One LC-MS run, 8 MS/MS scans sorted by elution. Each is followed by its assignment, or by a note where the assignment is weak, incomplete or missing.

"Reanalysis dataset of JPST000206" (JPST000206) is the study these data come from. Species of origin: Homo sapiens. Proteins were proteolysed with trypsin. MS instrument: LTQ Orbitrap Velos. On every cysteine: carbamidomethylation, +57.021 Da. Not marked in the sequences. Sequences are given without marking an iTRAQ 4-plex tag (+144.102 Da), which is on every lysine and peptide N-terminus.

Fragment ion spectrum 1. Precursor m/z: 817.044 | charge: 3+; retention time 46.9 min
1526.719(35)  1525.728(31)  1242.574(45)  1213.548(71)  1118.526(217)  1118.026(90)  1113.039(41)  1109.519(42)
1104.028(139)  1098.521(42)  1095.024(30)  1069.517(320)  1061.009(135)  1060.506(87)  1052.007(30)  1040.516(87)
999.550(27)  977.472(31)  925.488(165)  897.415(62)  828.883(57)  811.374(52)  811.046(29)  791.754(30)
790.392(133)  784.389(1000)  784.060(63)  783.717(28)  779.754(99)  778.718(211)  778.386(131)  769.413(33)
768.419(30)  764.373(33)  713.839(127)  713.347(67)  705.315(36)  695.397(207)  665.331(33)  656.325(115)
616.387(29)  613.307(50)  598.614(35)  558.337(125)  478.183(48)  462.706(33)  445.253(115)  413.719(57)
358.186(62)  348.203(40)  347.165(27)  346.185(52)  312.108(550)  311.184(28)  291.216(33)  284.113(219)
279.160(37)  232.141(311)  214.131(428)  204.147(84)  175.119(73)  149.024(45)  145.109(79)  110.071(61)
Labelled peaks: 175.119 y1, 232.141 y2, 346.185 y3, 445.253 y4, 558.337 y5, 695.397 y6, 348.203 y6 2+, 925.488 y8, 1040.516 y9, 1242.574 y11, 1525.728 y14, 977.472 y18 2+, 1069.517 y20 2+, 713.347 y20 3+, 312.108 b1, 462.706 b7 2+, 705.315 b12 2+, 214.131 y2-H2O, 1061.009 y20-NH3 2+, 311.184 b2-H3PO4, 478.183 b3-H2O, 413.719 b7-H3PO4 2+, 656.325 b12-H3PO4 2+, 713.839 b13-H3PO4 2+, 828.883 b15-H3PO4 2+, 897.415 b16-H3PO4 2+, 1060.506 b19-H3PO4 2+, 284.113 a1, 784.389 p-H3PO4 3+, 811.046 p-H2O 3+, 811.374 p-NH3 3+, 613.307 internal PSGSQR, 110.071 immonium H, 145.109 cleaved tag, 1526.719 y14 iso1
Peptide call: S[+79.9663]PSGSQRPSVSDDTEHLVNGR
Estimated confidence: almost certain, 99%
Mods: phosphorylation on S1; Calculated monoisotopic mass: 2448.1152 Da; Cleavages seen: 12 of 20; Order not fixed by the main ion series: P2-S3, G4-R7, P8-V10, S11-D12, T14-E15

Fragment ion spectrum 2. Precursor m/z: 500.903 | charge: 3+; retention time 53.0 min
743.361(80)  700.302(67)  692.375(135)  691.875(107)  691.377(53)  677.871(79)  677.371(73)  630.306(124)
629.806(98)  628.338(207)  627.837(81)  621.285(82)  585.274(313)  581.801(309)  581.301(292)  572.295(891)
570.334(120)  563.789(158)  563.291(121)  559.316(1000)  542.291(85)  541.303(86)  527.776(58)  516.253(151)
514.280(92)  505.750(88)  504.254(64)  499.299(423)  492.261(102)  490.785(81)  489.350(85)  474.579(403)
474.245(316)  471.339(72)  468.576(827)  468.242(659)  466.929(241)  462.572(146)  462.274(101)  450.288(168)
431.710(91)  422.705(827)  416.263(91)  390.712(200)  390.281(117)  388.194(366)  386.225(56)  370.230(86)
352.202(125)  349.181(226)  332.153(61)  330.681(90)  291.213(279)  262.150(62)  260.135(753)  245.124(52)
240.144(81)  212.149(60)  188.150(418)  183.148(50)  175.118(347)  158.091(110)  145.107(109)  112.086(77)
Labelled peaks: 175.118 y1, 262.150 y2, 349.181 y3, 559.316 y5, 621.285 y10 2+, 260.135 b1, 504.254 b3, 330.681 b4 2+, 388.194 b5 2+, 158.091 y1-NH3, 245.124 y2-NH3, 332.153 y3-NH3, 541.303 y5-H2O, 542.291 y5-NH3, 628.338 y6-H3PO4, 743.361 y7-H3PO4, 572.295 y10-H3PO4 2+, 422.705 b6-H3PO4 2+, 527.776 b8-H3PO4 2+, 468.242 p-H3PO4 3+, 516.253 internal PFRD, 112.086 immonium R-NH3, 145.107 cleaved tag, 468.576 p-H3PO4 3+ iso1
Peptide call: DPFRDS[+79.9663]PLSSR
Estimated confidence: almost certain, 99%
Mods: phosphorylation on S6; Calculated monoisotopic mass: 1499.6892 Da; Cleavages seen: 8 of 10; Order not fixed by the main ion series: P2-F3, P7-L8

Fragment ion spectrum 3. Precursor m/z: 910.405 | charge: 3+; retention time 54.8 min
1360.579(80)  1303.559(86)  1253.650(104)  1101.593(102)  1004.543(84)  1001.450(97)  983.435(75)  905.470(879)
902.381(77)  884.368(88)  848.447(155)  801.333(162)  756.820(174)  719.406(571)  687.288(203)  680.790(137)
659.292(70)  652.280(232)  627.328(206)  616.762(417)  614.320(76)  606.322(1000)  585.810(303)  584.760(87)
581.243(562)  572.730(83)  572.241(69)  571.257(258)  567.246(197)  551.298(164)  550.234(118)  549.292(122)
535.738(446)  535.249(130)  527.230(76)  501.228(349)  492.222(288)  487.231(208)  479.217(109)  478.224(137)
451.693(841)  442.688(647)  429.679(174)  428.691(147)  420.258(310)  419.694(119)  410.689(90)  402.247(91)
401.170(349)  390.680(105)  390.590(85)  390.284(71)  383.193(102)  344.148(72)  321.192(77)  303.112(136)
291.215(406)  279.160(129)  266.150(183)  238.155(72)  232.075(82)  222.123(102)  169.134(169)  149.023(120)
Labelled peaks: 291.215 y1, 420.258 y2, 606.322 y4, 719.406 y5, 848.447 y6, 905.470 y7, 1004.543 y8, 1101.593 y9, 551.298 y9 2+, 550.234 b3, 687.288 b4, 344.148 b4 2+, 801.333 b5, 401.170 b5 2+, 902.381 b6, 451.693 b6 2+, 1001.450 b7, 501.228 b7 2+, 581.243 b8 2+, 616.762 b9 2+, 1303.559 b10, 652.280 b10 2+, 1360.579 b11, 680.790 b11 2+, 402.247 y2-H2O, 266.150 y3-H2O 2+, 585.810 y10-H3PO4 2+, 884.368 b6-H2O, 442.688 b6-H2O 2+, 983.435 b7-H2O, 492.222 b7-H2O 2+, 572.241 b8-H2O 2+, 572.730 b8-NH3 2+, 659.292 a4, 232.075 internal CA, 303.112 internal CAA, 383.193 internal PVGE
Peptide call: EM[+15.9949]EHNTVCAAGTS[+79.9663]PVGEIGEEK
Estimated confidence: highly likely, 90%
Alternative assignments: EM[+15.9949]EHNTVCAAGT[+79.9663]SPVGEIGEEK (less likely, 10%)
Mods: oxidation on M2 and phosphorylation on S13; Calculated monoisotopic mass: 2728.1965 Da; Cleavages seen: 17 of 21; Order not fixed by the main ion series: E1-E3, T12-S13, G19-E20

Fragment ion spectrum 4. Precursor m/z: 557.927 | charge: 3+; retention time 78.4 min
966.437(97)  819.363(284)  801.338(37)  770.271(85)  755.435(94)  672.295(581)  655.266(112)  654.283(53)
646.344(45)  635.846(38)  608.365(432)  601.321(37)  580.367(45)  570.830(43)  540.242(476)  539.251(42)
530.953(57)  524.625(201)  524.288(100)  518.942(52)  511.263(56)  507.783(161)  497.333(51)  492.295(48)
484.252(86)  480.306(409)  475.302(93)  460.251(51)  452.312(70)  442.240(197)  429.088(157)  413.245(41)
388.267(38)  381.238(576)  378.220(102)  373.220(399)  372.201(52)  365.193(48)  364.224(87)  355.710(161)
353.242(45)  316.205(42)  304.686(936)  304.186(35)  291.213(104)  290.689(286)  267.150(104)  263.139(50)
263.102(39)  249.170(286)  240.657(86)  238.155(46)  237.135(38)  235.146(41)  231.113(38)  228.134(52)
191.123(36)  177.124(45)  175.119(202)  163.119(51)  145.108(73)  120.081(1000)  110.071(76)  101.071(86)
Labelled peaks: 175.119 y1, 373.220 y3, 770.271 y6, 381.238 b2, 191.123 b2 2+, 480.306 b3, 240.657 b3 2+, 608.365 b4, 304.686 b4 2+, 755.435 b5, 378.220 b5 2+, 442.240 y4-H3PO4, 672.295 y6-H3PO4, 819.363 y7-H3PO4, 966.437 y8-H3PO4, 353.242 a2, 452.312 a3, 580.367 a4, 228.134 internal VQ, 237.135 internal HV, 263.102 internal FD, 365.193 internal HVQ, 101.071 immonium Q, 110.071 immonium H, 120.081 immonium F, 145.108 cleaved tag
Peptide call: VHVQFFDDS[+79.9663]PTR
Estimated confidence: almost certain, 98%
Mods: phosphorylation on S9; Calculated monoisotopic mass: 1670.7576 Da; Cleavages seen: 7 of 11; Order not fixed by the main ion series: V1-H2, D7-S9, P10-T11

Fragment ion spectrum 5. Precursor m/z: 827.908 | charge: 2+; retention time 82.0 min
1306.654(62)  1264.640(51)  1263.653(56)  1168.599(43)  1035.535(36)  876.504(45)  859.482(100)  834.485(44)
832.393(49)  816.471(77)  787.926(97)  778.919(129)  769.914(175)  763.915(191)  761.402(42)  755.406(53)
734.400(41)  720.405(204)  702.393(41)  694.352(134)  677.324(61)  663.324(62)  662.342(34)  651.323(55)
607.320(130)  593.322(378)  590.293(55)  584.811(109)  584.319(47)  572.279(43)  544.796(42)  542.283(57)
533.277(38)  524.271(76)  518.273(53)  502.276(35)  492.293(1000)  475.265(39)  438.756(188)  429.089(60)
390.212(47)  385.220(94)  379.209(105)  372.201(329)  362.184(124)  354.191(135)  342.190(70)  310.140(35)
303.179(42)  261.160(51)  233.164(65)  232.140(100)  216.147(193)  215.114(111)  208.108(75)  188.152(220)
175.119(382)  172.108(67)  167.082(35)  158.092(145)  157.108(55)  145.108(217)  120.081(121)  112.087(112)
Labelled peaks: 175.119 y1, 232.140 y2, 379.209 y3, 492.293 y4, 607.320 y5, 720.405 y6, 876.504 y7, 438.756 y7 2+, 544.796 y9 2+, 593.322 y10 2+, 216.147 b1, 303.179 b2, 157.108 y1-H2O, 158.092 y1-NH3, 215.114 y2-NH3, 362.184 y3-NH3, 475.265 y4-NH3, 590.293 y5-NH3, 702.393 y6-H2O, 859.482 y7-NH3, 584.319 y10-H2O 2+, 584.811 y10-NH3 2+, 372.201 b3-H3PO4, 533.277 b9-H3PO4 2+, 188.152 a1, 778.919 p-H3PO4 2+, 233.164 internal IF-CO, 261.160 internal IF, 310.140 internal PPD, 385.220 internal DRI, 694.352 internal PPDRID, 112.087 immonium R-NH3, 120.081 immonium F, 145.108 cleaved tag
Peptide call: ASS[+79.9663]PPDRIDIFGR
Estimated confidence: almost certain, 99%
Mods: phosphorylation on S3; Calculated monoisotopic mass: 1653.7998 Da; Cleavages seen: 11 of 12; Order not fixed by the main ion series: P5-D6

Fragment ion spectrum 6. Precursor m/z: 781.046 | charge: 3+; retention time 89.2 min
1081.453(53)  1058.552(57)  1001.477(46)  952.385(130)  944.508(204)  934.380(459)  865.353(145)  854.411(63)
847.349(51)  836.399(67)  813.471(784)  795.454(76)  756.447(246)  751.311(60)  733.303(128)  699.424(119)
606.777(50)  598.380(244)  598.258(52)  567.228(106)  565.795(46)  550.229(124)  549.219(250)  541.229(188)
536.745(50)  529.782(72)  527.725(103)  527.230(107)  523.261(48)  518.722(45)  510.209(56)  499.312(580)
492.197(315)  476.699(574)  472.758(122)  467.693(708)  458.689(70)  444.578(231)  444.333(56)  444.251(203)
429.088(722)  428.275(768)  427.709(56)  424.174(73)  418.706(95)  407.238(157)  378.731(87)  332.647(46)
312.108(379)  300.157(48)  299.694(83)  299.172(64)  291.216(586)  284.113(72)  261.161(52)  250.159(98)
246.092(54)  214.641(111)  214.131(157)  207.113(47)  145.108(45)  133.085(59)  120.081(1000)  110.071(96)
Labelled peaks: 291.216 y1, 428.275 y2, 214.641 y2 2+, 499.312 y3, 250.159 y3 2+, 598.380 y4, 299.694 y4 2+, 699.424 y5, 756.447 y6, 378.731 y6 2+, 813.471 y7, 407.238 y7 2+, 944.508 y8, 472.758 y8 2+, 1058.552 y9, 529.782 y9 2+, 312.108 b1, 510.209 b3, 567.228 b4, 751.311 b6, 865.353 b7, 952.385 b8, 795.454 y7-H2O, 492.197 b3-H2O, 549.219 b4-H2O, 733.303 b6-H2O, 847.349 b7-H2O, 854.411 b8-H3PO4, 934.380 b8-H2O, 1001.477 b9-H3PO4, 1081.453 b9-H2O, 284.113 a1, 246.092 internal NM, 261.161 internal FL, 299.172 internal LAN, 110.071 immonium H, 120.081 immonium F, 145.108 cleaved tag, 550.229 b4-H2O iso1
Peptide call: S[+79.9663]PTGPSNSFLANMGGTVAHK
Estimated confidence: almost certain, 99%
Mods: phosphorylation on S1; Calculated monoisotopic mass: 2340.1177 Da; Cleavages seen: 15 of 19; Order not fixed by the main ion series: P2-T3, P5-S6, F9-A11

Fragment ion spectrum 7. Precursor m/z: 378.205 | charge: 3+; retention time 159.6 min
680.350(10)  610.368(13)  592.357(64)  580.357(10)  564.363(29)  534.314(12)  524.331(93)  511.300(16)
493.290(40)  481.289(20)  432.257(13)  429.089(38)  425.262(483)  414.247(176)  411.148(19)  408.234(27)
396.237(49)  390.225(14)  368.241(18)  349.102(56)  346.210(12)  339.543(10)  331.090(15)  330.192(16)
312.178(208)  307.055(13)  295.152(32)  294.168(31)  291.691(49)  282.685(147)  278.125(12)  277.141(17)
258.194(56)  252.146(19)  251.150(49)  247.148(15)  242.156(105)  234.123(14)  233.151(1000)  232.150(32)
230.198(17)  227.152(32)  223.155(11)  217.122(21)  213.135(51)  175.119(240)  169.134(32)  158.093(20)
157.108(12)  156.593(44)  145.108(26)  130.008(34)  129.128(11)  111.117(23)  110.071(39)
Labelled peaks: 175.119 y1, 312.178 y2, 156.593 y2 2+, 425.262 y3, 213.135 y3 2+, 524.331 y4, 258.194 b1, 157.108 y1-H2O, 158.093 y1-NH3, 294.168 y2-H2O, 295.152 y2-NH3, 408.234 y3-NH3, 414.247 b3-H3PO4, 511.300 b4-H3PO4, 610.368 b5-H3PO4, 230.198 a1, 223.155 internal LH-CO, 251.150 internal LH, 110.071 immonium H, 145.108 cleaved tag
Peptide call: LSS[+79.9663]PVLHR
Estimated confidence: more likely than not, 75%
Alternative assignments: LS[+79.9663]SPVLHR (less likely, 20%)

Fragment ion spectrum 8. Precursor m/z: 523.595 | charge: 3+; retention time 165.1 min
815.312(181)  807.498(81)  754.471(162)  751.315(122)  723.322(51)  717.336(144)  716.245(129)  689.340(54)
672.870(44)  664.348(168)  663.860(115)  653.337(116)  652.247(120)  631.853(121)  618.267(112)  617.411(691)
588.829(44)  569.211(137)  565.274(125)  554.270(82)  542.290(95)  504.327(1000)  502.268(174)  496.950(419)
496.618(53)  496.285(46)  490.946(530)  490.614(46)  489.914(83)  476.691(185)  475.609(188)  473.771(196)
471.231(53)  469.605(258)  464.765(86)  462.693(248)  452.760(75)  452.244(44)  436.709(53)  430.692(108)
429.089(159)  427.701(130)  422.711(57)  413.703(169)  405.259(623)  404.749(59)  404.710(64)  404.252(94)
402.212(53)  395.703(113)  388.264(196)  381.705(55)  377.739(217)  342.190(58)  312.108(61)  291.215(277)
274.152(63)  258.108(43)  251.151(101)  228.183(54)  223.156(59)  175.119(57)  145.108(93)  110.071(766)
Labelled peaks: 291.215 y1, 405.259 y2, 504.327 y3, 617.411 y4, 754.471 y5, 377.739 y5 2+, 312.108 b1, 569.211 b3, 716.245 b4, 815.312 b5, 476.691 b6 2+, 342.190 b2-H3PO4, 471.231 b3-H3PO4, 618.267 b4-H3PO4, 652.247 b4-CH4SO, 717.336 b5-H3PO4, 751.315 b5-CH4SO, 427.701 b6-H3PO4 2+, 502.268 p-CH4SO 3+, 223.156 internal HL-CO, 251.151 internal HL, 258.108 internal QE, 110.071 immonium H, 145.108 cleaved tag
Peptide call: S[+79.9663]QEM[+15.9949]VHLVNK
Estimated confidence: almost certain, 99%
Mods: phosphorylation on S1 and oxidation on M4; Calculated monoisotopic mass: 1567.7673 Da; Cleavages seen: 8 of 9; Order not fixed by the main ion series: Q2-E3